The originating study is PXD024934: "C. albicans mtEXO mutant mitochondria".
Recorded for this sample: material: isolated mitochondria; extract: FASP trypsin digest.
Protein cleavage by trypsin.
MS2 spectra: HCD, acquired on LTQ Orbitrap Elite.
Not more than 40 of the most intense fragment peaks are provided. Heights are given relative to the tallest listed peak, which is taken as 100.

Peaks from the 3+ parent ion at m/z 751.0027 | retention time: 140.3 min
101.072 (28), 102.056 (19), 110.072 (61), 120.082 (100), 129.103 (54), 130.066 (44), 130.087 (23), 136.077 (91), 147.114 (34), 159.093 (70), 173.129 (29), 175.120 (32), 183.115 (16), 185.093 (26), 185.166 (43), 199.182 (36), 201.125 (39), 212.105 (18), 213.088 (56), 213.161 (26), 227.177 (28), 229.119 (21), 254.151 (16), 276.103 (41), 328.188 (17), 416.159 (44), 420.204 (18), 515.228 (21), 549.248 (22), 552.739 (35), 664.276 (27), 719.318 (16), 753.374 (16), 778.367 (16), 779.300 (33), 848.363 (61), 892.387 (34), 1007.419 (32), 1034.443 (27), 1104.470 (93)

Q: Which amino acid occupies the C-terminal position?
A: R, that is, arginine.

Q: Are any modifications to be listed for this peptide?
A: Nope.

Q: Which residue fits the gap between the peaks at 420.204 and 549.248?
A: For a gap of 129.044, the match is glutamate (E), with residue mass 129.043.

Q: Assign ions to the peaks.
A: 175.12 y1 +R, 420.20 y4 +GGM, 549.25 y5 +E, 664.28 y6 +D, 779.30 y7 +D, 892.39 y8 +I, 1007.42 y9 +D, 1104.47 y10 +P, 552.74 y10^2, 416.16 b3 +DYH, 515.23 b4 +V, 719.32 b6 +GF, 848.36 b7 +E, 1034.44 b8 +W, 185.09 PD-28 internal, 201.13 DI-28 internal, 213.09 PD internal, 229.12 DI internal, 102.06 imm(E), 110.07 imm(H), 120.08 imm(F), 136.08 imm(Y), 159.09 imm(W)

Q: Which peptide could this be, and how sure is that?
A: DYHVGFEWLPDIDDEGGMR
Probability correct: 0.99
Also possible: nothing close

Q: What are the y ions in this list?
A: y1, y4, y5, y6, y7, y8, y9 and y10.

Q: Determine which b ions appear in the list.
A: b3, b4, b6, b7 and b8.